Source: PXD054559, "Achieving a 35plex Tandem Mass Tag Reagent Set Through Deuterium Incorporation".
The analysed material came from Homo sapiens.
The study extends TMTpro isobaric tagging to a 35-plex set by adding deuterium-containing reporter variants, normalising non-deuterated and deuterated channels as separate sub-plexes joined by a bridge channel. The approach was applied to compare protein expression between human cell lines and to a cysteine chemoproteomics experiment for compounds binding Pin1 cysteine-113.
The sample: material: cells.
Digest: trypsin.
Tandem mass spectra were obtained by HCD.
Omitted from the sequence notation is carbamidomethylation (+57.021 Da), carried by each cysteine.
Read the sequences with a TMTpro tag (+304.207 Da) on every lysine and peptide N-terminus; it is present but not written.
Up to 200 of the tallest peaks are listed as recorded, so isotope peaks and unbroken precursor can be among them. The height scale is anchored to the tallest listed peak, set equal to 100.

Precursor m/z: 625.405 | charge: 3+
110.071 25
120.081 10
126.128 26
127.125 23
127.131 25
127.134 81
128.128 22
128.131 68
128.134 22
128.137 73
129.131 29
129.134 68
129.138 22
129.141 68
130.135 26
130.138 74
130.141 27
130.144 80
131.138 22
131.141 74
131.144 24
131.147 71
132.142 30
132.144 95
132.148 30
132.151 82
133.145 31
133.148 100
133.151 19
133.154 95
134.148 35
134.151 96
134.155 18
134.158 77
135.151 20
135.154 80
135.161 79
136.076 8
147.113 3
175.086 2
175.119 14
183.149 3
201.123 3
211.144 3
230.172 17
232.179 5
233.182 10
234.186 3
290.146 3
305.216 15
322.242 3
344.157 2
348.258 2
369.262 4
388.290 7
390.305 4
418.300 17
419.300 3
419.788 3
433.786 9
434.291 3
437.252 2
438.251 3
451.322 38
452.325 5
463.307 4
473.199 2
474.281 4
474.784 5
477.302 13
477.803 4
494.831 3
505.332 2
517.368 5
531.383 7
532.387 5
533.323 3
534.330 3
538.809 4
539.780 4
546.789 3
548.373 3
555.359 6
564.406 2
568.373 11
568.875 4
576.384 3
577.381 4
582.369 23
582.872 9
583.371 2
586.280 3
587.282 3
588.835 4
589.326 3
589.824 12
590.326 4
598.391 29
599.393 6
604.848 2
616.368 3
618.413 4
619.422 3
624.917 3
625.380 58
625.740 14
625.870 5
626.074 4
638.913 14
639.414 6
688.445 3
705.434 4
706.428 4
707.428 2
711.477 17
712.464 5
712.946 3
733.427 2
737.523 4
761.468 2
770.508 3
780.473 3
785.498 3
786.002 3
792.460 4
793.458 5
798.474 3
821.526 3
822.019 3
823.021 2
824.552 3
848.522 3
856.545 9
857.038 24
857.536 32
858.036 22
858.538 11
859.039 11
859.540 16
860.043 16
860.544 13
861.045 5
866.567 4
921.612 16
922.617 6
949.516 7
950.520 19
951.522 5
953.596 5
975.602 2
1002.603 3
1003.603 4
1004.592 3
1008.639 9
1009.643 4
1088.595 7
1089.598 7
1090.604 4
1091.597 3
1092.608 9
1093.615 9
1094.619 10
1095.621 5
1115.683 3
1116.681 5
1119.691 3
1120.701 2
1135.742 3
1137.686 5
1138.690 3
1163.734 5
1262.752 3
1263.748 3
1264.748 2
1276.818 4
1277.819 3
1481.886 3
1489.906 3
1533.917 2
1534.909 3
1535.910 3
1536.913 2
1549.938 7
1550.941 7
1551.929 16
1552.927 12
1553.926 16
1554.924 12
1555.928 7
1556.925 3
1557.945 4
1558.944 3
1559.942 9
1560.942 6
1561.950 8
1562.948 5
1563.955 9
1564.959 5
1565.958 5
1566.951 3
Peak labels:
- 120.081: Imm-F
- 126.128: tag reporter
- 127.125: tag reporter
- 127.131: tag reporter
- 127.134: tag reporter
- 128.128: tag reporter
- 128.131: tag reporter
- 128.134: tag reporter
- 128.137: tag reporter
- 129.131: tag reporter
- 129.134: tag reporter
- 129.138: tag reporter
- 129.141: tag reporter
- 130.135: tag reporter
- 130.138: tag reporter
- 130.141: tag reporter
- 130.144: tag reporter
- 131.138: tag reporter
- 131.141: tag reporter
- 131.144: tag reporter
- 131.147: tag reporter
- 132.142: tag reporter
- 132.144: tag reporter
- 132.148: tag reporter
- 132.151: tag reporter
- 133.145: tag reporter
- 133.148: tag reporter
- 133.151: tag reporter
- 133.154: tag reporter
- 134.148: tag reporter
- 134.151: tag reporter
- 134.155: tag reporter
- 134.158: tag reporter
- 135.151: tag reporter
- 135.154: tag reporter
- 135.161: tag reporter
- 305.216: intact tag
- 369.262: b1²⁺
- 433.786: b2²⁺
- 434.291: b2²⁺ 13C
- 451.322: y1
- 452.325: y1 13C
- 477.302: b3²⁺
- 477.803: b3²⁺ 13C
- 582.369: b5²⁺
- 582.872: b5²⁺ 13C
- 583.371: b5²⁺ 13C2
- 598.391: y2
- 599.393: y2 13C
- 638.913: b6²⁺
- 639.414: b6²⁺ 13C
- 711.477: y3
- 737.523: b1
- 824.552: y4
- 866.567: b2
- 921.612: y5
- 922.617: y5 13C
- 953.596: b3
- 1008.639: y6
- 1009.643: y6 13C
- 1135.742: a5
- 1137.686: y7
- 1138.690: y7 13C
- 1163.734: b5
- 1276.818: b6
- 1277.819: b6 13C
Sequence: KESPLLFK [very strong]
Monoisotopic mass: 1873.1859 Da | Share of listed intensity explained: 71% | Backbone bonds with an ion: 7 of 7 | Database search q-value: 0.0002 | Protein match: Moesin (MSN, P26038) | Organism: Homo sapiens | Observed mass: 1873.193 Da